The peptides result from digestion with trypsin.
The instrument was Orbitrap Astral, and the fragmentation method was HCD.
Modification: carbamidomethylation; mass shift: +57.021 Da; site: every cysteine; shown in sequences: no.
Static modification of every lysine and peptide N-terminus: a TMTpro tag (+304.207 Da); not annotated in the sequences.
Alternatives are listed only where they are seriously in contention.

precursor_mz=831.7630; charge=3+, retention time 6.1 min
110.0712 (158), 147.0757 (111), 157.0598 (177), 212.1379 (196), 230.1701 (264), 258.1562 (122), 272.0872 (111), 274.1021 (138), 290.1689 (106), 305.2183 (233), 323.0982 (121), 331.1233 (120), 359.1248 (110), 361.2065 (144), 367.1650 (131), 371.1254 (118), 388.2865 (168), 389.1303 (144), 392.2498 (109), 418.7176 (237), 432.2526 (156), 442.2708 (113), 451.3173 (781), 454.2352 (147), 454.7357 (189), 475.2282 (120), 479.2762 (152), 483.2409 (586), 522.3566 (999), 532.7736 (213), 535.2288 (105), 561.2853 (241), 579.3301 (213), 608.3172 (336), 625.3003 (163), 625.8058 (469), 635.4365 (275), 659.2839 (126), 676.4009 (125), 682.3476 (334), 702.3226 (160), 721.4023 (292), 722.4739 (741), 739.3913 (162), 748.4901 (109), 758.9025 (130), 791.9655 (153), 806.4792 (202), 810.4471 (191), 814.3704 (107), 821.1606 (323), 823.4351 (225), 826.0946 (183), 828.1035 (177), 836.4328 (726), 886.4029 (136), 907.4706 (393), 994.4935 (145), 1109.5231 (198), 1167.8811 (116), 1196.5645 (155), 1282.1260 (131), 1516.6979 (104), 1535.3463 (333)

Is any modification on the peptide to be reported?
No, there is none to report.

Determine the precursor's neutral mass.
2492.267 Da, the result of (m/z minus 1.00728) times 3.

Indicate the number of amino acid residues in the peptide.
19 residues.

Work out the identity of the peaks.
{"451.3173": "y1 +K", "522.3566": "y2 +A", "635.4365": "y3 +L", "722.4739": "y4 +S", "392.2498": "b1 +S", "479.2762": "b2 +S", "608.3172": "b3 +E", "721.4023": "b4 +L", "836.4328": "b5 +D", "907.4706": "b6 +A", "994.4935": "b7 +S", "1109.5231": "b8 +D", "1196.5645": "b9 +S", "826.0946": "parent-17^3", "274.1021": "DAS internal", "389.1303": "DASD internal"}

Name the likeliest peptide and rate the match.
{"SSELDASDSSSSSNLSLAK": "very strong"}